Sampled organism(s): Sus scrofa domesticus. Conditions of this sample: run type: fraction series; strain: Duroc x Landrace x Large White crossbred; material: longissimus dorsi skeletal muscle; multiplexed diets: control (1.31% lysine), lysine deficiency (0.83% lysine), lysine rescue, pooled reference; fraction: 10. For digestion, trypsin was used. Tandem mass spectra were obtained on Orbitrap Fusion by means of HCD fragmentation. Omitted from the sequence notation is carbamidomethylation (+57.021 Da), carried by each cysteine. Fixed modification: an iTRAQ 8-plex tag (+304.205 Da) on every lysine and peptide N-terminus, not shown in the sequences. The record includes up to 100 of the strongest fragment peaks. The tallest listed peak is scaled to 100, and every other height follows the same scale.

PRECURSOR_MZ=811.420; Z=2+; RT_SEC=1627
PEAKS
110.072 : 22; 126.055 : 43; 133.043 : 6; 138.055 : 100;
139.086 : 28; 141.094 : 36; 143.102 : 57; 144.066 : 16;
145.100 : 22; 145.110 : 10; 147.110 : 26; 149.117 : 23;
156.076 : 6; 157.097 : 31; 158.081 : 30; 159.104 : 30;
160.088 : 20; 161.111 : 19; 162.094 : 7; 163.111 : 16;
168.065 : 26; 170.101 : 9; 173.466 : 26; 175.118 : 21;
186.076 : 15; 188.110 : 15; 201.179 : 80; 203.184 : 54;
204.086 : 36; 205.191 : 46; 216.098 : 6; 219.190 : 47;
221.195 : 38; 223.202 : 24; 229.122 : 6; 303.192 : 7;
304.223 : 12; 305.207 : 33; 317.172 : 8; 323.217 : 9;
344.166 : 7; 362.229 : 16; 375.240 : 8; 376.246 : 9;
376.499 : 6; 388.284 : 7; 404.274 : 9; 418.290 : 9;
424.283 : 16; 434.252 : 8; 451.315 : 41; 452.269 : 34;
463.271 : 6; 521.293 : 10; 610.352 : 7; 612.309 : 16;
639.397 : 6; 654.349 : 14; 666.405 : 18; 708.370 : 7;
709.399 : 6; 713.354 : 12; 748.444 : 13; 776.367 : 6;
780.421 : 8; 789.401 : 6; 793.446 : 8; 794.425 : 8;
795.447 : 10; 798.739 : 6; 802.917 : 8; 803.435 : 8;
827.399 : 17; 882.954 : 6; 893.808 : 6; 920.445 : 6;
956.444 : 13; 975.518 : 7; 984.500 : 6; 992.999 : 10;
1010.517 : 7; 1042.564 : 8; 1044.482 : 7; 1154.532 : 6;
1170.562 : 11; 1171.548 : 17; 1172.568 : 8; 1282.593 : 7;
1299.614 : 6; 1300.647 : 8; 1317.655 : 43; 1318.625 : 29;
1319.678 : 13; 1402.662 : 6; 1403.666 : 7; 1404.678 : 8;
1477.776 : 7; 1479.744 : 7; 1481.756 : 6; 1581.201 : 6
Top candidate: FCTNESQK (90%)
PTMs: only the fixed ones; Calculated monoisotopic mass: 1620.8391 Da; Cleavages seen: 6 of 7; Neutral mass: 1620.825 Da; Order not shown by the fragments: S6-Q7
Peak labels: 133.043 (imm(C(cam))) | 424.283 (a1) | 451.315 (y1) | 612.309 (b2) | 666.405 (y3) | 713.354 (b3) | 795.447 (y4) | 802.917 (p-NH3++) | 827.399 (b4) | 956.444 (b5) | 1170.562 (y7)